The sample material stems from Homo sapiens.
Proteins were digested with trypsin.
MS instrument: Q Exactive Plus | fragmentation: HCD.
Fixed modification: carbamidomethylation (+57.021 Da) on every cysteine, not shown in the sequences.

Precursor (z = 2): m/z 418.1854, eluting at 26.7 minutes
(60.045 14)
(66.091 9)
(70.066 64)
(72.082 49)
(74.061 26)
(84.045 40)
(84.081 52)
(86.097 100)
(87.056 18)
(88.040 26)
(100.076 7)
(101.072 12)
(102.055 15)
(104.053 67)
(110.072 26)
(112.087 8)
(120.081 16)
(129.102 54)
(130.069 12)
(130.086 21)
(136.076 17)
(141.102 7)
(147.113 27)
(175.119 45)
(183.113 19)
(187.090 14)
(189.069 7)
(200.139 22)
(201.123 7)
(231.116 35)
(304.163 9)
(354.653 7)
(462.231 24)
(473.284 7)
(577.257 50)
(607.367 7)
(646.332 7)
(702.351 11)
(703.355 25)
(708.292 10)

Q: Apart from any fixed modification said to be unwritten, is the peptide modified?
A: Yes. What should be reported: an acetaldehyde adduct on the N-terminus.

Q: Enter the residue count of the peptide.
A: 7 amino acid residues.

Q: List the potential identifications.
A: [Delta:H(2)C(2)]-TMDASER
Reliability: good

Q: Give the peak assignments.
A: y1 at 175.12, y2 at 304.16, y4 at 462.23, y5 at 577.26, y6 at 708.29, y6++ at 354.65, a1 at 100.08, a2 at 231.12, imm. S at 60.05, imm. T at 74.06, imm. E-H2O at 84.05, imm. D at 88.04, imm. E at 102.06, imm. M at 104.05, imm. R-NH3 at 112.09

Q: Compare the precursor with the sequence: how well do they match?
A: Calc. m/z 418.1844, error +2.5 ppm.

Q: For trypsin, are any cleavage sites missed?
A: None.

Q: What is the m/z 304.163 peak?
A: The signal at m/z 304.163 corresponds to y2, namely the last 2 residues (ER), charge 1+.